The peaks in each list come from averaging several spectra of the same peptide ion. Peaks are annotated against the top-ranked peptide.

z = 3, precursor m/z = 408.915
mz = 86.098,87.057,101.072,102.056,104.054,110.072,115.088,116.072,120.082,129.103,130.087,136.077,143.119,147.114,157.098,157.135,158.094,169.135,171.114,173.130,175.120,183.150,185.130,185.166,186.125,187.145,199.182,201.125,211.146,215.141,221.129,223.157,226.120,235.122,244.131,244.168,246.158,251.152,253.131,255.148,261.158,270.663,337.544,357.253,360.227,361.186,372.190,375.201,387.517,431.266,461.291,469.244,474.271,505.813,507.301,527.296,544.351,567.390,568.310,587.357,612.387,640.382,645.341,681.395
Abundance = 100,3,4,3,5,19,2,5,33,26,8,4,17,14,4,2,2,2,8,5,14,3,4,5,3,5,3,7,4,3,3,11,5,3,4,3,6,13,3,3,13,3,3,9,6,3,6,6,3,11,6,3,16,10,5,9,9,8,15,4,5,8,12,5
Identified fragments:
147.114	y1+ +K
261.158	y2+ +N
360.227	y3+ +V
431.266	y4+ +A
544.351	y5+ +L
372.190	b4+
469.244	b5+ +P
235.122	b5++
568.310	b6+ +V
681.395	b7+ +I
129.103	y1-H2O+
130.087	y1-NH3+
244.131	y2-NH3+
226.120	b5-H2O++
143.119	internal AV-CO
157.135	internal LA-CO
171.114	internal AV
185.130	internal LA
186.125	internal GK
86.098	immonium L/I
87.057	immonium N
Putative peptide: DGKAPVILAVNK
Match confidence: very strong, 99%
PTMs: none
Molecular formula: C55H97N15O16
Backbone bonds with an ion: 8 of 11
Stretches of unproven order: D1-A4

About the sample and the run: Sample: Escherichia coli. Fragmentation = HCD.